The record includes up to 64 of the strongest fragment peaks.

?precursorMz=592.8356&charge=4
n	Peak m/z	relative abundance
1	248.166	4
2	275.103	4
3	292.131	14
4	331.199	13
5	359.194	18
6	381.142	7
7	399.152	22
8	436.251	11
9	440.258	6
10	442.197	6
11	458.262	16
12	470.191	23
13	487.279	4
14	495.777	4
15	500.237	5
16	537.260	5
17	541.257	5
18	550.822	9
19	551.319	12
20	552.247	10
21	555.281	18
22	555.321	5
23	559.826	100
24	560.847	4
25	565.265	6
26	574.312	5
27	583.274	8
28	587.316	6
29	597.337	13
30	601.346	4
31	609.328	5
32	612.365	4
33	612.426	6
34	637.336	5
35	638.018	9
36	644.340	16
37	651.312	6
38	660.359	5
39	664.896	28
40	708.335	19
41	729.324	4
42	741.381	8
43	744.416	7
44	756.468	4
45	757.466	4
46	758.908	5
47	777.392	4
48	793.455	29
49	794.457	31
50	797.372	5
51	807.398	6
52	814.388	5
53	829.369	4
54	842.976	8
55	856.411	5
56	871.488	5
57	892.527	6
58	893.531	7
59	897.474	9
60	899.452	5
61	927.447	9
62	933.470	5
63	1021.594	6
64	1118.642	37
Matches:
1. TSGLVPEGDALPIPGAHRPGVVTK 0.99
Modifications: none; Chemical formula: C105H174N30O32; Theoretical neutral mass: 2367.2910 Da; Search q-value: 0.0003; Source protein: Cytosolic 10-formyltetrahydrofolate dehydrogenase (ALDH1L1, O75891); Protein positions: 251-274; Neutral mass: 2367.313 Da; Specificity: one end was not made by the enzyme
Marked peaks: a4 (331.20), b4 (359.19), internal PEGD (399.15), b5-H2O (440.26), b5 (458.26), internal PEGDA (470.19), y11-H2O^2 (550.82), y11-NH3^2 (551.32), b6 (555.32), y11^2 (559.83), internal PEGDAL (583.27), y13^2 (664.90), b8 (741.38), y7 (756.47), y17^2 (842.98), b9 (856.41), y8 (893.53), a10 (899.45), b10 (927.45), y10 (1021.59), y11 (1118.64)

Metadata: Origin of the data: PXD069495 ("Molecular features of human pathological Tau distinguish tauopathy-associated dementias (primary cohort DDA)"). Sampled organism(s): Homo sapiens. Conditions of this sample: material: cerebral cortex; clinical group: chronic traumatic encephalopathy; extract: sarkosyl-insoluble fraction. Proteolysis was carried out with trypsin. Instrument = timsTOF Pro.